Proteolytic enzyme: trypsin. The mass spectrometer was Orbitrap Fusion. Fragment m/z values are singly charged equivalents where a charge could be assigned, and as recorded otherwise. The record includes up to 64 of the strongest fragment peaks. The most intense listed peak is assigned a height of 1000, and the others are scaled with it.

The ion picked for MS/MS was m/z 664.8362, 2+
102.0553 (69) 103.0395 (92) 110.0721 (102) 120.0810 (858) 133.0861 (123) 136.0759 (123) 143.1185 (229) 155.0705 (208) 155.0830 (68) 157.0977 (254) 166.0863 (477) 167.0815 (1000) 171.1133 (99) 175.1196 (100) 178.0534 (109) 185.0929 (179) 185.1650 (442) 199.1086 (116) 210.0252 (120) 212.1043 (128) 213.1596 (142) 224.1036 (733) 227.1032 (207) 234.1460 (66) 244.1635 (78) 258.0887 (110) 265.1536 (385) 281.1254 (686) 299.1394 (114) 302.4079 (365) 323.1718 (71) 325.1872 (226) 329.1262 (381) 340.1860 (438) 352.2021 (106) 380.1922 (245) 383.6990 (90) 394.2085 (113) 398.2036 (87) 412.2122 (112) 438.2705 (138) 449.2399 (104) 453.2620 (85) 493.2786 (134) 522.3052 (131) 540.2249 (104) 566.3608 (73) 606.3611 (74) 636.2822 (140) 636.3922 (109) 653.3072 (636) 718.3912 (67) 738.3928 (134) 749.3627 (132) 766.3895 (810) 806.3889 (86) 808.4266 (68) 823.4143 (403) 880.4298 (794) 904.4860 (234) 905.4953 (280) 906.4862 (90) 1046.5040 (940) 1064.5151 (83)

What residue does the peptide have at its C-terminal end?
That is phenylalanine (F).

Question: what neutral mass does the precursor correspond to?
Take the m/z, subtract 1.00728, multiply what remains by 2, and you get 1327.658 Da.

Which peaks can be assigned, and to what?
166.09 is y1 +F | 265.15 is y2 +V | 449.24 is y4 +PS | 258.09 is b2 +C[+57.0215]P | 329.13 is b3 +A | 540.22 is b5 +PN | 653.31 is b6 +L | 766.39 is b7 +L | 823.41 is b8 +G | 880.43 is b9 +G | 1064.52 is b11 +PS | 636.28 is b6-NH3 | 749.36 is b7-NH3 | 806.39 is b8-NH3 | 1046.50 is b11-H2O | 738.39 is a7 | 143.12 is internal-LG-CO | 157.10 is internal-PS-CO | 167.08 is internal-PS-H2O | 171.11 is internal-LG | 185.09 is internal-PS | 212.10 is internal-PN | 325.19 is internal-PNL | 380.19 is internal-PAPN | 438.27 is internal-PNLL | 493.28 is internal-PAPNL | 606.36 is internal-PAPNLL | 120.08 is imm. F

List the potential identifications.
C[+57.0215]PAPNLLGGPSVF
Estimated confidence: 99%

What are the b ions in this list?
b2, b3, b5, b6, b7, b8, b9 and b11.